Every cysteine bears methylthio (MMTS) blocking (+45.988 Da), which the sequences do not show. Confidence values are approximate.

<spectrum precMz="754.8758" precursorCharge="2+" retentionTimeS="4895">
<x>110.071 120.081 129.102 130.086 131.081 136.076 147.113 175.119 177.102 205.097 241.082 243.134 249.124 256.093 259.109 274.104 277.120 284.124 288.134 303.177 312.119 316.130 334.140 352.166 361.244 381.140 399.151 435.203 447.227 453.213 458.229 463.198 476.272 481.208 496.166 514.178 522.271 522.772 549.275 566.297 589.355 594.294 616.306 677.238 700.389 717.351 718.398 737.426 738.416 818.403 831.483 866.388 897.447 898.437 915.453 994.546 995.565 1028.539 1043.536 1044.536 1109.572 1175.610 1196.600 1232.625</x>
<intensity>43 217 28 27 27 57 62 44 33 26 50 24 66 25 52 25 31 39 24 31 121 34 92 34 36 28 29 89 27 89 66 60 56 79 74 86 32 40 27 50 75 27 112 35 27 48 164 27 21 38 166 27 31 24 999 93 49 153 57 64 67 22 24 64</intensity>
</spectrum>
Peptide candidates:
  EFGFLPTTPSEQR	99%
Mods: none
Theoretical neutral mass: 1507.7307 Da
Explained intensity: 56%
Bond coverage: 9 of 12
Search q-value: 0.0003
From protein: Syntaxin-7 (Stx7, O70257)
Taxon: Rattus norvegicus
Observed mass: 1507.737 Da
Order not fixed by the main ion series: E1-F2, P9-E11
Ion assignments: y8 (915.453); imm. F (120.081); y9 (1028.539); y5 (616.306); b3 (334.140); a4 (453.213); b4 (481.208); a2 (249.124); y8^2 (458.229); y11 (1232.625); b4-18 (463.198); b2-18 (259.109); a5 (566.297); y6 (717.351); y1 (175.119); y7 (818.403); b3-18 (316.130); int(FGF) (352.166); int(FG-28) (177.102); y2 (303.177); y8-18 (897.447); b2 (277.120); b5 (594.294); int(FG) (205.097); y8-17 (898.437); y10 (1175.610)

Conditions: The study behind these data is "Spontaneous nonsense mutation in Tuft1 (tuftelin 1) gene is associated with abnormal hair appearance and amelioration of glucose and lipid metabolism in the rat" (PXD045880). Sampled organism(s): Rattus norvegicus. The study asks how a spontaneous nonsense mutation in the Tuft1 gene, found in the BXH6 recombinant inbred rat strain, affects glucose and lipid metabolism. Liver proteomes of four wild-type and four Tuft1 mutant BXH6 rats were compared by label-free DDA proteomics. Sample details: strain: BXH6 recombinant inbred; material: liver; genotype: Tuft1 nonsense mutant. Cleavage enzyme: trypsin. The spectra come from Orbitrap Exploris 480, and fragmentation was by HCD.